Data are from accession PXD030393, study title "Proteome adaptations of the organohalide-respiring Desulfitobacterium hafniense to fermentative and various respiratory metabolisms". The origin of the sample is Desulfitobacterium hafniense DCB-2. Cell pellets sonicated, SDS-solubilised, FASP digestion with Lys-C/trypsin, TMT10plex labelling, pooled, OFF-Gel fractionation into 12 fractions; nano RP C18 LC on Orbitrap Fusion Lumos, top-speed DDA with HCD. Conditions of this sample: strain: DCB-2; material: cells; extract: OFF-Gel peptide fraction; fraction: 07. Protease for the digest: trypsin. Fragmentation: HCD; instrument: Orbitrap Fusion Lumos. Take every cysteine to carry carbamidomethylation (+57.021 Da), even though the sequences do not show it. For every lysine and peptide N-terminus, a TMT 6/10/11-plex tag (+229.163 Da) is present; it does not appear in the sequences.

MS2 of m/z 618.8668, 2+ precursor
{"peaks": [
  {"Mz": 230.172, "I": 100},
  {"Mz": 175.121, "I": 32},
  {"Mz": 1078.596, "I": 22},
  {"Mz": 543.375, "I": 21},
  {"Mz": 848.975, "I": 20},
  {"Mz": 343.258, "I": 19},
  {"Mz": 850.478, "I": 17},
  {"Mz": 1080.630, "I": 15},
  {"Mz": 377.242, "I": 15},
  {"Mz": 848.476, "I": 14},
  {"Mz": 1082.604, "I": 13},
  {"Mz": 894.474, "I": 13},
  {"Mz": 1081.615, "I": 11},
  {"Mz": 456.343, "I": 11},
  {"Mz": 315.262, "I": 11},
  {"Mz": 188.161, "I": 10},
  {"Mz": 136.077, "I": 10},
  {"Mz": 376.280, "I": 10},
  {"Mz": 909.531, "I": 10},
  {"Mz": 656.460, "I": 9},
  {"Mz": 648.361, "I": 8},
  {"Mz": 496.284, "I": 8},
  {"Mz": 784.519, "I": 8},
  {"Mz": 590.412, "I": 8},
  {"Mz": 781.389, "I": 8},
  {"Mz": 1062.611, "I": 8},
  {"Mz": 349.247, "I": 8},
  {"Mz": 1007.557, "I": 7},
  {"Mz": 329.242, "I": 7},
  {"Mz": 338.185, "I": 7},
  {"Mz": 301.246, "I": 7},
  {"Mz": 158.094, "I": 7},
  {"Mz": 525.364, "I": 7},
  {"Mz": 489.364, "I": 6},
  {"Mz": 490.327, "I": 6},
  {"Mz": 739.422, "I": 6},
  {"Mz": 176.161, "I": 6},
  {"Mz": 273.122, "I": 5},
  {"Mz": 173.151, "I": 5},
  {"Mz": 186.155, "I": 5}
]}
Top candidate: LISIQYDR [secure]
Modified residues: only the fixed ones
Calculated monoisotopic mass: 1235.7077 Da
Explained intensity: 52%
Bond coverage: 6 of 7
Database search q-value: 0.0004
From protein: UvrABC system protein B (uvrB, B8FYX8)
Position in protein: 174-181
Order not shown by the fragments: Y6-D7
Ions assigned: 175.121 -> y1 | 781.389 -> y6 | 894.474 -> y7 | 343.258 -> b1 | 456.343 -> b2 | 543.375 -> b3 | 656.460 -> b4 | 784.519 -> b5 | 1062.611 -> b7 | 158.094 -> y1-NH3 | 273.122 -> y2-NH3 | 525.364 -> b3-H2O | 315.262 -> a1 | 136.077 -> imm. Y | 230.172 -> tag ion